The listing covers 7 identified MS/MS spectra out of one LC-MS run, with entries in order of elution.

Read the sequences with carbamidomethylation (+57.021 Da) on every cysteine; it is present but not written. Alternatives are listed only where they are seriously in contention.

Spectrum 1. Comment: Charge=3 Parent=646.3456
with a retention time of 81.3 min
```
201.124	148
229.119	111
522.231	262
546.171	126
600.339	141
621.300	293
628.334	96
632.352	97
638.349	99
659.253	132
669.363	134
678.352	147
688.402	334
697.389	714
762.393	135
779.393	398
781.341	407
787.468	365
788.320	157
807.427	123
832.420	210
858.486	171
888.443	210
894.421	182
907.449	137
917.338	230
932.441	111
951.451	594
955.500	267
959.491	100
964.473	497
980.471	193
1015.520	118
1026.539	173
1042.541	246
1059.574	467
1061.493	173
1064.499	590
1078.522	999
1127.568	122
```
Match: NVTVDAPLTASTHALPSSR (prob. 90%)
PTMs: none | Molecular formula: C82H137N25O29 | Error: +7.0 ppm | Intensity explained: 8% | Bonds covered: 5 of 18 | Measured neutral mass: 1936.015 Da
Annotation:
y_9: 955.500
y_10: 1026.539
y_11: 1127.568
y_13++: 669.363
y_15++: 762.393
Probably co-isolated: VLNGQTMQMLR (2+, m/z 645.84): y_6 779.393, y_7 907.449, y_8 964.473, y_9 1078.522

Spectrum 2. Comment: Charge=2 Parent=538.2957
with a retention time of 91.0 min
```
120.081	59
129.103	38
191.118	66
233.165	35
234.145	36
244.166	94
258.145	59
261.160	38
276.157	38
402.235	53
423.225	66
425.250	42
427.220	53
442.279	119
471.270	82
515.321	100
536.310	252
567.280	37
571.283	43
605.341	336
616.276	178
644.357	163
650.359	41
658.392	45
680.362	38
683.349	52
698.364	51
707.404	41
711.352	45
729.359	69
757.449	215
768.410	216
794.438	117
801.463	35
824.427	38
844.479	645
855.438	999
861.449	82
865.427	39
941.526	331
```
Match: EWKDGLLSK (prob. 90%)
PTMs: none | Molecular formula: C49H78N12O15 | Error: +5.5 ppm | Intensity explained: 8% | Bonds covered: 3 of 8 | Measured neutral mass: 1074.577 Da
Annotation:
y_2: 234.145
b_5: 616.276
b_6: 729.359
y_1-H2O: 129.103
b_6-H2O: 711.352
b_7-H2O: 824.427
Probably co-isolated: MPSLEISAPK (2+, m/z 536.79): y_2 244.166, y_4 402.235, y_5 515.321, y_6 644.357, y_7 757.449, y_8 844.479, y_9 941.526

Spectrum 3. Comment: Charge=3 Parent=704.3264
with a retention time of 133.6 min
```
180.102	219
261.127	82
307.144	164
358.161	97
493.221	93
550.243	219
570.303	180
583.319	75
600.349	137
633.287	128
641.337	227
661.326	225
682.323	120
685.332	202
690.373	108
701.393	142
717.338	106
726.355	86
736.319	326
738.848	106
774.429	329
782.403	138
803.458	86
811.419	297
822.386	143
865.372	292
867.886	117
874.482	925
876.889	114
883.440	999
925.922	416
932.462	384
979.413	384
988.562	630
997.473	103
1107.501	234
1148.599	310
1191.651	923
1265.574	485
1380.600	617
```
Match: LM[Oxidation]VEELDGTKNEWGWCK (prob. 99%)
PTMs: oxidation on M2 | Molecular formula: C92H139N23O30S2 | Error: +3.5 ppm | Intensity explained: 33% | Bonds covered: 10 of 16 | Measured neutral mass: 2109.957 Da
Annotation:
y_2: 307.144
y_3: 493.221
y_4: 550.243
y_5: 736.319
y_6: 865.372
y_7: 979.413
y_8: 1107.501
y_10: 1265.574
y_10++: 633.287
y_11: 1380.600
y_15++: 925.922
b_2: 261.127
y_14-NH3++: 867.886
VEE internal: 358.161

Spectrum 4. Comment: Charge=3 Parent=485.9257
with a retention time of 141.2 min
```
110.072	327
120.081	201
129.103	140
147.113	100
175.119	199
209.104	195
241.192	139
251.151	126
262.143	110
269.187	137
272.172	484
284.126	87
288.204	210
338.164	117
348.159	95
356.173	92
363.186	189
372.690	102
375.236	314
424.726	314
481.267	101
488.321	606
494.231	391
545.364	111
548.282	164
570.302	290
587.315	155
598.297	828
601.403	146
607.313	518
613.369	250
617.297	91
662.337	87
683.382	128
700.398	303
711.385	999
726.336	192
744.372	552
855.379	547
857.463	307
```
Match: HAFEIIHLMTDK picked at isotope +1 (prob. 90%)
PTMs: none | Molecular formula: C66H103N17O18S | Intensity explained: 58% | Bonds covered: 9 of 11 | Measured neutral mass: 1454.755 Da (M+1 peak)
Annotation:
y_1: 147.113
y_2: 262.143
y_3: 363.186
y_4: 494.231
y_5: 607.313
y_6: 744.372
y_6++: 372.690
y_7: 857.463
b_2: 209.104
b_3: 356.173
b_5: 598.297
b_6: 711.385
b_7++: 424.726
b_8++: 481.267
y_1-H2O: 129.103
b_3-H2O: 338.164
a_5: 570.302
IH internal: 251.151
AFE internal: 348.159
Imm-H: 110.072
Imm-F: 120.081

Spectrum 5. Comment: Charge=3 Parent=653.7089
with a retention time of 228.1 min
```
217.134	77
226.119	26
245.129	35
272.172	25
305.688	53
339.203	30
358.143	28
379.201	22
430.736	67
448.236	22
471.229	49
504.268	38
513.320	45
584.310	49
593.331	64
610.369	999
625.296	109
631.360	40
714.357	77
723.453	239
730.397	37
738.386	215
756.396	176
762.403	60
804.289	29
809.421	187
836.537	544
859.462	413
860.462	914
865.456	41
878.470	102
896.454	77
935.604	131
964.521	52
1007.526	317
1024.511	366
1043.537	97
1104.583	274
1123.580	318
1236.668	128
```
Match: KYDAFLASQVLIPQIPR (prob. 99%)
PTMs: none | Molecular formula: C92H147N23O24 | Error: +3.0 ppm | Intensity explained: 53% | Bonds covered: 10 of 16 | Measured neutral mass: 1958.105 Da
Annotation:
y_2: 272.172
y_4: 513.320
y_5: 610.369
y_5++: 305.688
y_6: 723.453
y_7: 836.537
y_8: 935.604
b_5: 625.296
b_6: 738.386
b_7: 809.421
b_8: 896.454
b_9: 1024.511
b_10: 1123.580
b_11: 1236.668
a_3: 379.201
PQ internal: 226.119
IPQ internal: 339.203

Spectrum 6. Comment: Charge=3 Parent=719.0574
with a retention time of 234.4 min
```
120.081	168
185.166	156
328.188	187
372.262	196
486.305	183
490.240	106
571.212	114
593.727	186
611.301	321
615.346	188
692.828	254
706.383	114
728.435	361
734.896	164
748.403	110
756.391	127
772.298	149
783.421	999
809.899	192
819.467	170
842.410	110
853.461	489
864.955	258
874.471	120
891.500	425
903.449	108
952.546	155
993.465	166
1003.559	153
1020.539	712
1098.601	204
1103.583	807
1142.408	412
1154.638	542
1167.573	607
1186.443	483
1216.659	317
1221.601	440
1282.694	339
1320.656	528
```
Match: LVDVYPWQTTHELIDVVK (prob. 90%)
PTMs: none | Molecular formula: C101H155N23O29 | Error: +6.6 ppm | Intensity explained: 24% | Bonds covered: 7 of 17 | Measured neutral mass: 2154.150 Da
Annotation:
y_8: 952.546
y_10: 1154.638
y_11: 1282.694
y_12++: 734.896
y_13++: 783.421
y_14++: 864.955
b_3: 328.188
a_2: 185.166

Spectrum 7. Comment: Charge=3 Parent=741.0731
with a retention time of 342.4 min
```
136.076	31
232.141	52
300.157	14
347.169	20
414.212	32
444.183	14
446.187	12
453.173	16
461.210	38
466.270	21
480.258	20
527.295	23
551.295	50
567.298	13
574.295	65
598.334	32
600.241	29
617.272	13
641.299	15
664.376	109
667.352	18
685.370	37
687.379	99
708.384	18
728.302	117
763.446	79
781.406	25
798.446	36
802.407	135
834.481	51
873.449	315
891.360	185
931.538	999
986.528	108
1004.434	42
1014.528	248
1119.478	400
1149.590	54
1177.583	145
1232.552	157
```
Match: LHYLASLTDYIPAVLATGFR (prob. 99%)
PTMs: none | Molecular formula: C105H161N25O28 | Error: +1.4 ppm | Intensity explained: 54% | Bonds covered: 13 of 19 | Measured neutral mass: 2220.197 Da
Annotation:
y_4: 480.258
y_5: 551.295
y_6: 664.376
y_7: 763.446
y_8: 834.481
y_9: 931.538
y_9++: 466.270
b_3: 414.212
b_4: 527.295
b_5: 598.334
b_6: 685.370
b_7: 798.446
b_9: 1014.528
b_10: 1177.583
b_6-H2O: 667.352
a_9: 986.528
a_10: 1149.590
Imm-Y: 136.076

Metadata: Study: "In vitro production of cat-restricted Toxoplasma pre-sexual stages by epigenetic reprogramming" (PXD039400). The study covers Homo sapiens and Toxoplasma gondii RH. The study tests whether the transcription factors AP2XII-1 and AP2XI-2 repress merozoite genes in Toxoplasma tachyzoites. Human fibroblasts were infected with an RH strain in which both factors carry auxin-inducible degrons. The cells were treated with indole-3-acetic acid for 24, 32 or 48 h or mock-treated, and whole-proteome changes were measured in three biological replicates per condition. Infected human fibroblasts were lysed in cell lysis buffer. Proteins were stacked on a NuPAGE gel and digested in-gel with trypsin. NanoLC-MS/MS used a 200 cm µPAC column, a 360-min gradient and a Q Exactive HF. Sample details: strain: RH AP2XII-1 mAID / AP2XI-2 mAID; material: infected human foreskin fibroblast cells; genotype: AP2XII-1 and AP2XI-2 conditional double knockdown (auxin-inducible degron); treatment: indole-3-acetic acid (AP2 depletion); time: 48 h; medium: DMEM with 10% fetal bovine serum. The protease used was trypsin. The mass spectrometer used for acquisition was Q Exactive HF.